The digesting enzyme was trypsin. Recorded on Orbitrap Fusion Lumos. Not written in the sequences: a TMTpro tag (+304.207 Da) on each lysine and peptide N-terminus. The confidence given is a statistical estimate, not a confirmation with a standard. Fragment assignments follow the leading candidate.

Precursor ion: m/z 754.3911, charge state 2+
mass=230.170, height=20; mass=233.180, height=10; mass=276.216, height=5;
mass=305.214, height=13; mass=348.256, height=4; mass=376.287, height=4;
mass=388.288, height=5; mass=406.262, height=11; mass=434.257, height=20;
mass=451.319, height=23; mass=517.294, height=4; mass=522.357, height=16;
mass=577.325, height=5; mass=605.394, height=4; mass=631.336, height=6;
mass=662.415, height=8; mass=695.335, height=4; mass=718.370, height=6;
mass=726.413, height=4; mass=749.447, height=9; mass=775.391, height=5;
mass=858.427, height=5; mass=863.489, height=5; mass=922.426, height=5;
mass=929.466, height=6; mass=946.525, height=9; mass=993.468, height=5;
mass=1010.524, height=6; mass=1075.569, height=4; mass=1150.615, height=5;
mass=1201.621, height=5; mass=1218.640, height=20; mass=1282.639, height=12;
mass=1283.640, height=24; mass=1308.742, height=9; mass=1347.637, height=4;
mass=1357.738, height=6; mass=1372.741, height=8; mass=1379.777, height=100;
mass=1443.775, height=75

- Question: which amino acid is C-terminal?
  Lysine (K)

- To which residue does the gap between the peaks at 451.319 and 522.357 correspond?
  Observed 71.038, residue mass 71.037, matched to alanine (A).

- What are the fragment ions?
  [(451.319, "y1 +K"), (522.357, "y2 +A"), (726.413, "y4 +GM[+15.9949]"), (434.257, "b1 +E"), (695.335, "b3 +M[+15.9949]N"), (605.394, "y3-CH4SO"), (662.415, "y4-CH4SO"), (749.447, "y5-CH4SO"), (863.489, "y6-CH4SO"), (1010.524, "y7-CH4SO"), (517.294, "b2-CH4SO"), (631.336, "b3-CH4SO"), (718.370, "b4-CH4SO"), (775.391, "b5-CH4SO"), (922.426, "b6-CH4SO"), (993.468, "b7-CH4SO"), (406.262, "a1"), (305.214, "cleaved tag")]

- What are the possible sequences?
  EM[+15.9949]NSGM[+15.9949]AK
Confidence: very high

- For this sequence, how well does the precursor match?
  By calculation the m/z is 754.3906, which means an error of +0.6 ppm.

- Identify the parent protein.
  Solute carrier family 12 member 1 (Slc12a1, P55014), residues 723 to 730.